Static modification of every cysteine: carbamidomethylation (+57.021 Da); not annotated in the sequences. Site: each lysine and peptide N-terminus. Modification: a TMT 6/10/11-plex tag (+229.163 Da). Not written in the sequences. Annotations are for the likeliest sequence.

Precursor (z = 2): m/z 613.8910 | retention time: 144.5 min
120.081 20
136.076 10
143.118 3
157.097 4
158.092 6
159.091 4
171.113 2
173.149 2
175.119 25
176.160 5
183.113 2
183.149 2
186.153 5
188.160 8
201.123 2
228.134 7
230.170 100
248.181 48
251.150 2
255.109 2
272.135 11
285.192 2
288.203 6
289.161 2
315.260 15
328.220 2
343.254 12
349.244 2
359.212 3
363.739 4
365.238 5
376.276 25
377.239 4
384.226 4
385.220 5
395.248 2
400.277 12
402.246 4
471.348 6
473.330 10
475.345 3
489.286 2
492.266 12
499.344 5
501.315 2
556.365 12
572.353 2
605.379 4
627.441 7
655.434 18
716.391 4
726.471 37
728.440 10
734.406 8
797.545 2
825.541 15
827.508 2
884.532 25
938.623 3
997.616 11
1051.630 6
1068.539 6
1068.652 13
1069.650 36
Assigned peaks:
* 175.119 = y1
* 289.161 = y2
* 402.246 = y3
* 501.315 = y4
* 572.353 = y5
* 728.440 = y7
* 827.508 = y8
* 884.532 = y9
* 343.254 = b1
* 400.277 = b2
* 499.344 = b3
* 556.365 = b4
* 655.434 = b5
* 726.471 = b6
* 825.541 = b7
* 938.623 = b8
* 158.092 = y1-NH3
* 272.135 = y2-NH3
* 385.220 = y3-NH3
* 315.260 = a1
* 471.348 = a3
* 627.441 = a5
* 797.545 = a7
* 605.379 = parent-NH3²⁺
* 228.134 = GVA internal
* 230.170 = tag ion
Ranking:
- IGVGVAVLNR (confident, 99%)
PTMs: only the fixed ones
Molecular formula: C52[13C]4H100N15[15N]O14
Error: -2.8 ppm
Cleavages seen: 9 of 9
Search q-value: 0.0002
Order not fixed by the main ion series: none

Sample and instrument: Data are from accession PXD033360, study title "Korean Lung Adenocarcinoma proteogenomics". Sample: Homo sapiens. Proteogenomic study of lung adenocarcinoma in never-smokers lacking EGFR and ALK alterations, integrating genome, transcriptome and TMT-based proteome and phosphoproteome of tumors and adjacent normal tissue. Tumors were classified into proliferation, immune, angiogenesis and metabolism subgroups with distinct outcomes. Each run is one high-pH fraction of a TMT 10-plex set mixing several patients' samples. Sample details: material: lung tissue; clinical group: never-smoker lung adenocarcinoma without EGFR or ALK alteration; extract: tryptic peptides, high-pH reversed-phase fraction, global proteome; fraction: 21. Protease for the digest: trypsin. Spectra from Q Exactive, fragmentation method HCD.